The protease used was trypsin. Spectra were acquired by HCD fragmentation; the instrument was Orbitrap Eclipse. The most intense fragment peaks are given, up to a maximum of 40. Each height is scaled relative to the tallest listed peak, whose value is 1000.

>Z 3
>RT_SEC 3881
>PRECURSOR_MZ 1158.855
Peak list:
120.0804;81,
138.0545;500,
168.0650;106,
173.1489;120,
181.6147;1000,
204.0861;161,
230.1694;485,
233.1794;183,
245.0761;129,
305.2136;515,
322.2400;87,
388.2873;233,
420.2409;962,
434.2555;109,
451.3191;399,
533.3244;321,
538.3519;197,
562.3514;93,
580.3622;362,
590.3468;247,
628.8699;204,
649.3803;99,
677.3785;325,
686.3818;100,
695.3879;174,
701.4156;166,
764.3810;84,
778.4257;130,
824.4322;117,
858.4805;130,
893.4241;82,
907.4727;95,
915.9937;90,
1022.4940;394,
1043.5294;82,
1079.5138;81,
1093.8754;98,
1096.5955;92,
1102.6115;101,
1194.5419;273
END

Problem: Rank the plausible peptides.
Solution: (tmtpro)-DLGSTEDGDGT(ph)DDFLT(ph)DK(tmtpro)EDEK(tmtpro), very strong, 99%

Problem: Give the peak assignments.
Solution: 120.0804 is immonium F; 245.0761 is int(ED); 305.2136 is tag ion; 420.2409 is b(1)+; 451.3191 is y(1)+; 533.3244 is b(2)+; 562.3514 is a(3)+; 580.3622 is y(2)+; 590.3468 is b(3)+; 628.8699 is y(5)++; 649.3803 is a(4)+; 677.3785 is b(4)+; 686.3818 is y(6)++; 695.3879 is y(3)+; 778.4257 is b(5)+; 824.4322 is y(4)+; 907.4727 is b(6)+; 1022.4940 is b(7)+; 1079.5138 is b(8)+; 1194.5419 is b(9)+

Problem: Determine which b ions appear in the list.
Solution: b1, b2, b3, b4, b5, b6, b7, b8 and b9.

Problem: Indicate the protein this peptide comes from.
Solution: Surfeit locus protein 2 (SURF2, Q15527), residues 180 to 201.

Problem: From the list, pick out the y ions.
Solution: y1, y2, y3, y4, y5 and y6.

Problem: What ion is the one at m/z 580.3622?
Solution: The m/z 580.3622 peak is y(2)+, meaning the last 2 residues (EK), charge 1+.